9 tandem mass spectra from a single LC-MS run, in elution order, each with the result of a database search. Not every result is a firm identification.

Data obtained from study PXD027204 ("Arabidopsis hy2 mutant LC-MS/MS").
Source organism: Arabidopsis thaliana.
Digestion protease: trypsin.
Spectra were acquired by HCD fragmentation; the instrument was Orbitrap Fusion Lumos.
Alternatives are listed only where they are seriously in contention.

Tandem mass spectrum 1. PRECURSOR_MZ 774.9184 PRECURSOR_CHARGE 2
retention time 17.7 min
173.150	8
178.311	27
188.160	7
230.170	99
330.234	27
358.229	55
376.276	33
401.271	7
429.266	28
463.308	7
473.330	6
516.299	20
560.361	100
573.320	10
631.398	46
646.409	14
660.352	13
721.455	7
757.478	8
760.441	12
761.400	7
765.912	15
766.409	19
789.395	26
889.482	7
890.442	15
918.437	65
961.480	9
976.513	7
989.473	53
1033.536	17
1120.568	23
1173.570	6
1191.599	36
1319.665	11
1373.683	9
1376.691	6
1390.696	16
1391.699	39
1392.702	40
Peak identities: cleaved tag 230.170; a1 330.234; b1 358.229; y1 376.276; a2 401.271; b2 429.266; y2 463.308; b3 516.299; y3 560.361; b4 573.320; y4 631.398; b5 660.352; y5 760.441; a6 761.400; p-H2O(2+) 765.912; p-NH3(2+) 766.409; b6 789.395; y6 889.482; a7 890.442; b7 918.437; a8 961.480; y7 976.513; b8 989.473; y8 1033.536; y9 1120.568; b10 1173.570; y10 1191.599
Top candidate: [TMT6plex]-QASGSEEAPSK[TMT6plex]
Confidence: secure
Calculated mass: 1547.8197 Da; Intensity explained: 79%; Bonds covered: 10 of 10; Taxon: Arabidopsis thaliana

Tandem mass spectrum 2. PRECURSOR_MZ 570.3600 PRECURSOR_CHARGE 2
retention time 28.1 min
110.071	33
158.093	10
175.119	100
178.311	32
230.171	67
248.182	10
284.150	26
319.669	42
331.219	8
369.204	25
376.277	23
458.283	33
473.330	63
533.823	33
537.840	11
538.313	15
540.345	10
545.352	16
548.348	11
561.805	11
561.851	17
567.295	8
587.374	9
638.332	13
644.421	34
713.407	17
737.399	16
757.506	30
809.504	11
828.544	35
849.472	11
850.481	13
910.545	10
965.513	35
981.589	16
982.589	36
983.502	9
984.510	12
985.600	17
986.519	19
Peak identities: imm(H) 110.071; y1-NH3 158.093; y1 175.119; cleaved tag 230.171; b1 331.219; b3 545.352; p-NH3(2+) 561.851; b4 644.421; b5 757.506; y7 809.504; b6 828.544
Top candidate: [TMT6plex]-TTLVIAHR
Confidence: favoured
Runners-up: [TMT6plex]-TTIVIAHR (outside chance)
Leucine and isoleucine cannot be told apart here.

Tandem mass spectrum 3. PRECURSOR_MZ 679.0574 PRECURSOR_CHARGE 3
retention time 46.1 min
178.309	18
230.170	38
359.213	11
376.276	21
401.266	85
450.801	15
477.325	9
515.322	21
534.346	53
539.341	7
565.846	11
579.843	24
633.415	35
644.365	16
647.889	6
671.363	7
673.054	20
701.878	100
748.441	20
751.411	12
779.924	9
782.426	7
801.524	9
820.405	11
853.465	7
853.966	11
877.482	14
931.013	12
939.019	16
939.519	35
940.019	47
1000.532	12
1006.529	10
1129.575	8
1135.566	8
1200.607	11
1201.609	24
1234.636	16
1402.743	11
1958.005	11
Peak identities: cleaved tag 230.170; y1 376.276; b3(2+) 401.266; b4(2+) 450.801; y2 477.325; b5(2+) 515.322; y3 534.346; b6(2+) 579.843; y4 633.415; b7(2+) 644.365; p-H2O(3+) 673.054; b8(2+) 701.878; y5 748.441; b9(2+) 751.411; b10(2+) 779.924; b3 801.524; y11(2+) 853.966; y6 877.482; y7 1006.529; y8 1135.566; y9 1234.636; b8 1402.743
Top candidate: [TMT6plex]-VK[TMT6plex]DVEEEDVGTK[TMT6plex]
Confidence: secure
Calculated mass: 2034.1453 Da; Intensity explained: 68%; Bonds covered: 10 of 11

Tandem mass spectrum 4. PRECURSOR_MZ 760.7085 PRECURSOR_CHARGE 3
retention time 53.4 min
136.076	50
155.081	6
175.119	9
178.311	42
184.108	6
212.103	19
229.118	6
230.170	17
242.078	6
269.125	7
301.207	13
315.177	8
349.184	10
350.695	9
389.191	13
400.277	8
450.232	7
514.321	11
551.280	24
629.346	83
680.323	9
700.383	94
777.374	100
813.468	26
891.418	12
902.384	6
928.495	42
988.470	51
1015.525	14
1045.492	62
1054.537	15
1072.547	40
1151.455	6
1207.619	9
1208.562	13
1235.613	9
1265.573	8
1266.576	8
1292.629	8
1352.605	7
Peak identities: imm(Y) 136.076; int GP 155.081; y1 175.119; int PN-CO 184.108; int PN 212.103; int LD 229.118; cleaved tag 230.170; int GPN 269.125; b1 301.207; y3 349.184; y7(2+) 389.191; b2 400.277; y4 450.232; b3 514.321; y5 551.280; b4 629.346; y6 680.323; b5 700.383; y7 777.374; b6 813.468; y8 891.418; b7 928.495; y9 988.470; b8 1015.525; y10 1045.492; b9-H2O 1054.537; b9 1072.547; a10 1207.619; y11 1208.562; b10 1235.613; y12 1265.573; y12 13C 1266.576; b11 1292.629; y13 1352.605
Top candidate: [TMT6plex]-AVNDALDSGYGPNPETTSSR
Confidence: probable
Calculated mass: 2279.0869 Da; Intensity explained: 91%; Bonds covered: 18 of 19; Taxon: Arabidopsis thaliana

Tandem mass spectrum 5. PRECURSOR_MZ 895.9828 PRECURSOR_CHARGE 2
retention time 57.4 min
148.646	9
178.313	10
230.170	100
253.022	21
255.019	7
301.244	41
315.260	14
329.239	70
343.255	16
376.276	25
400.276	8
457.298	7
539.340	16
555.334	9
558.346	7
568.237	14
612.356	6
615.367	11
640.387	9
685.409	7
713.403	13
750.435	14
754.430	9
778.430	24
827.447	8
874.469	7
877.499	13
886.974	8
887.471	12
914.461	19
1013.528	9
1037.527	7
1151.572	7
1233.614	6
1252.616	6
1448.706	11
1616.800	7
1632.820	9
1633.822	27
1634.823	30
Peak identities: cleaved tag 230.170; a1 315.260; b1 343.255; y1 376.276; b2 400.276; b3 457.298; y2 539.340; b4 558.346; b5 615.367; y3 640.387; a6 750.435; y4 754.430; b6 778.430; b7 877.499; p-H2O(2+) 886.974; p-NH3(2+) 887.471; y5 914.461; y6 1013.528; b8 1037.527; b9 1151.572; y8 1233.614; b10 1252.616; y11 1448.706
Top candidate: [TMT6plex]-LGGTGYVC[Carbamidomethyl]NTYK[TMT6plex]
Confidence: secure
Calculated mass: 1789.9439 Da; Intensity explained: 55%; Bonds covered: 11 of 11

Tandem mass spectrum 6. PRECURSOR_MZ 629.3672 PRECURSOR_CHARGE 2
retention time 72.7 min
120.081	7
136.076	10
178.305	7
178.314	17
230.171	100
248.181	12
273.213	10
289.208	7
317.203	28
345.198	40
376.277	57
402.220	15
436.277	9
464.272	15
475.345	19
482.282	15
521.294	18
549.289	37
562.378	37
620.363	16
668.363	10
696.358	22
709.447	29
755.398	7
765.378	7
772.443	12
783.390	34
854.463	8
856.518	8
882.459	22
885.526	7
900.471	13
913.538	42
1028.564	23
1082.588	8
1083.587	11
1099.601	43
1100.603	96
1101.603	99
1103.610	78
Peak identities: imm(F) 120.081; cleaved tag 230.171; a1 317.203; b1 345.198; y1 376.277; b2 402.220; y2 475.345; a3 521.294; b3 549.289; y3 562.378; p-H2O(2+) 620.363; a4 668.363; b4 696.358; y4 709.447; a5 755.398; b5-H2O 765.378; b5 783.390; a6 854.463; y5 856.518; b6 882.459; y6 913.538
Top candidate: [TMT6plex]-DGFFSVK[TMT6plex]
Confidence: secure
Calculated mass: 1256.7171 Da; Intensity explained: 53%; Bonds covered: 6 of 6

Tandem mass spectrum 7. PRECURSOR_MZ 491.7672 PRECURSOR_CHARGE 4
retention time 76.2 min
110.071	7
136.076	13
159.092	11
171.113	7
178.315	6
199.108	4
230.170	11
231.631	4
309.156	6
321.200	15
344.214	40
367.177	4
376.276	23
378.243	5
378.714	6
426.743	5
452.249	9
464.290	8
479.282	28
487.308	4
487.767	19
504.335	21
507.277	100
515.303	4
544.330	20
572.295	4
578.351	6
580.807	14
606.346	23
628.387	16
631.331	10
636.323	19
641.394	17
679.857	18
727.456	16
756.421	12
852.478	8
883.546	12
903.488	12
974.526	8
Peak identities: imm(H) 110.071; imm(Y) 136.076; imm(W) 159.092; int PT-CO 171.113; int PT 199.108; cleaved tag 230.170; y3(2+) 321.200; b1 344.214; y1 376.276; y4(2+) 378.714; y5(2+) 452.249; a2 479.282; y2-NH3 487.308; y6(2+) 487.767; y2 504.335; b2 507.277; y7-NH3(2+) 572.295; a3 578.351; y7(2+) 580.807; b3 606.346; y8(2+) 631.331; y3 641.394; y9(2+) 679.857; y4 756.421; y5 903.488; y6 974.526
Top candidate: [TMT6plex]-NYVPTWAFDHQK[TMT6plex]
Confidence: secure
Calculated mass: 1963.0358 Da; Intensity explained: 77%; Bonds covered: 11 of 11; Taxon: Arabidopsis thaliana

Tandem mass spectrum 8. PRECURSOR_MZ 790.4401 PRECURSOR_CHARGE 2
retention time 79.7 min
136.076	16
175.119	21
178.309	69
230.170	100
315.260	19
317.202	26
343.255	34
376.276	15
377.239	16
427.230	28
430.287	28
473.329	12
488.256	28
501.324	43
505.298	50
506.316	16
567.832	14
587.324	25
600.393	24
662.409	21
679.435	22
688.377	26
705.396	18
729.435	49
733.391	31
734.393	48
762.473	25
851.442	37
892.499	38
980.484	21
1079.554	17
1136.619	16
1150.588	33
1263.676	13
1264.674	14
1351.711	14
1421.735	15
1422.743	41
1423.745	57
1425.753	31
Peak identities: imm(Y) 136.076; y1 175.119; cleaved tag 230.170; b1 317.202; y4-NH3 427.230; b2 430.287; a3 473.329; b3 501.324; b4 600.393; y6 688.377; b5 729.435; y7 851.442; b6 892.499; y8 980.484; y9 1079.554; b8 1136.619; y10 1150.588; y11 1263.676; y11 13C 1264.674
Top candidate: [TMT6plex]-SLAVEYPFPTAR
Confidence: secure
Calculated mass: 1578.8609 Da; Intensity explained: 48%; Bonds covered: 8 of 11

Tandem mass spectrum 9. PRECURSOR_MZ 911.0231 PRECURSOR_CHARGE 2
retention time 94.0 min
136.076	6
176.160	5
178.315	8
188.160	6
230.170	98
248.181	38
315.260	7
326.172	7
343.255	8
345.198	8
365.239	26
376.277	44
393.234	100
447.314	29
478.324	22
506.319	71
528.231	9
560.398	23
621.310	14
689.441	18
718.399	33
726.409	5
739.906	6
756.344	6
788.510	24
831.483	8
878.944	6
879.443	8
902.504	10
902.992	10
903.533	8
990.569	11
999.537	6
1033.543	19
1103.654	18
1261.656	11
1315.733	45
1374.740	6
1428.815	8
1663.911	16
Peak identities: cleaved tag 230.170; a1 315.260; b1 343.255; y1 376.277; y2 447.314; p-NH3(2+) 902.504; b10 1374.740
Top candidate: [TMT6plex]-ILAENAAWEFAK[TMT6plex]
Confidence: uncertain
Runners-up: [TMT6plex]-LFSTHMSLDALK[TMT6plex] (outside chance)
Another sequence also explains some of the peaks.